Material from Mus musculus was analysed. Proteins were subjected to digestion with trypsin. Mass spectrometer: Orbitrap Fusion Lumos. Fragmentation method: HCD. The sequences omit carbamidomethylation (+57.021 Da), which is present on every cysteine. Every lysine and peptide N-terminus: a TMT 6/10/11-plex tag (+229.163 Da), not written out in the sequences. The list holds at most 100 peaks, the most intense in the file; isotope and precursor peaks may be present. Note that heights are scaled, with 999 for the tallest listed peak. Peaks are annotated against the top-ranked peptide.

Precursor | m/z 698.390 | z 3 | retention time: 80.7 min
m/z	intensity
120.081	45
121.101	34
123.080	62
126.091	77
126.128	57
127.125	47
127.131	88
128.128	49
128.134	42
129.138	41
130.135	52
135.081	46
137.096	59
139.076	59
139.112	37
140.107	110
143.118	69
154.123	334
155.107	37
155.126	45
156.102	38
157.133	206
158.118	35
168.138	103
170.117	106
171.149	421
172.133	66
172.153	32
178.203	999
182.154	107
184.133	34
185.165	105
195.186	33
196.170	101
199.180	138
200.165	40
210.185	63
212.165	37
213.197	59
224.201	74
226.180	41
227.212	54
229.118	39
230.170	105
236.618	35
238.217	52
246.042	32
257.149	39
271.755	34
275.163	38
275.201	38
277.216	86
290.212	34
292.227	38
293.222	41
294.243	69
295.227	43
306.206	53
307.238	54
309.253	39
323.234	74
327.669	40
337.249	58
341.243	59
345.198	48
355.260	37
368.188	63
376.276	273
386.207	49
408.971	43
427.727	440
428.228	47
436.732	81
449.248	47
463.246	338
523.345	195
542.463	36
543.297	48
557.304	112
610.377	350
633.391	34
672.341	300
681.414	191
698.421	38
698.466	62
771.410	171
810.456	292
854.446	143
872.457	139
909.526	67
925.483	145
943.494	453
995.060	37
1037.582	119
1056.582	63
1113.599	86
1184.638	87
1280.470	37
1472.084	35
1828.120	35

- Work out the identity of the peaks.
  376.276 is y1, 523.345 is y2, 610.377 is y3, 681.414 is y4, 810.456 is y5, 909.526 is y6, 1037.582 is y8, 345.198 is b1, 543.297 is b3, 672.341 is b4, 771.410 is b5, 872.457 is b6, 943.494 is b7, 1056.582 is b8, 1113.599 is b9, 1184.638 is b10, 854.446 is b6-H2O, 925.483 is b7-H2O, 120.081 is Imm-F, 230.170 is whole tag, 126.128 is reporter ion, 127.125 is reporter ion, 127.131 is reporter ion, 128.128 is reporter ion, 128.134 is reporter ion, 129.138 is reporter ion, 130.135 is reporter ion

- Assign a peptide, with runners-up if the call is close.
  - DPTEVTAIGAVEASFK - near certain

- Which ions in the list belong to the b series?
  b1, b3, b4, b5, b6, b7, b8, b9 and b10.